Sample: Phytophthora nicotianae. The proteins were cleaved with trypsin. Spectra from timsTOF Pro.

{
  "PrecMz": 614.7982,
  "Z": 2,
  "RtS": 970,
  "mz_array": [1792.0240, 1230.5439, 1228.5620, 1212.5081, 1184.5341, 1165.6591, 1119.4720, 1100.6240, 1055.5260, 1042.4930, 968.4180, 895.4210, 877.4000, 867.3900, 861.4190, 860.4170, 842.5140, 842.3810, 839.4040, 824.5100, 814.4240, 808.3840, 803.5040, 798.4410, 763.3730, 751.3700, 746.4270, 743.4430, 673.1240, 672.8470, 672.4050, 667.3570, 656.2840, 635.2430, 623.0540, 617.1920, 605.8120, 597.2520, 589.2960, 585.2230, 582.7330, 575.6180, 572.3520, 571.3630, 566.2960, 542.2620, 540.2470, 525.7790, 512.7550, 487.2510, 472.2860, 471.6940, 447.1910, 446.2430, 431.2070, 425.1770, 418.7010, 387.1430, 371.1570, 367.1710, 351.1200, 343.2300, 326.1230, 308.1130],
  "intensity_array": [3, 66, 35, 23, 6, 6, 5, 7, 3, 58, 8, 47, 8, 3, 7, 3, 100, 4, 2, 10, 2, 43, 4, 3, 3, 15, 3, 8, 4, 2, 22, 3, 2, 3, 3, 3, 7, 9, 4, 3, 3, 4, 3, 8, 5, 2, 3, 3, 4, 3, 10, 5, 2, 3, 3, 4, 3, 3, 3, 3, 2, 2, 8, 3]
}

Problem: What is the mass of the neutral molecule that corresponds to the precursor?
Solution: The calculation (m/z − 1.00728) × 2 returns 1227.582 Da.

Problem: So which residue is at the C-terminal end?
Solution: That is lysine (K).

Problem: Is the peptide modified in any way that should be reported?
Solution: No.

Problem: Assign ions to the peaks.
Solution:
y9: 1042.49
y8: 895.42
y7: 808.38
y6: 751.37
y8-H2O: 877.40
b9: 968.42
b8: 867.39
SGPE internal: 371.16
GPEY internal: 447.19

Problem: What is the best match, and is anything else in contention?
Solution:
- SVFSGPEYTNK (confidence 99%)

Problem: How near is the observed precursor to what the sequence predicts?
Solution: Error +3.8 ppm vs. calculated m/z 614.7959.

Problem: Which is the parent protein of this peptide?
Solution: Mitochondrial Carrier (MC) Family (AM587_10014640, A0A0W8DGD2), residues 291 to 301.

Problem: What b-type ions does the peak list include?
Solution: b8 and b9.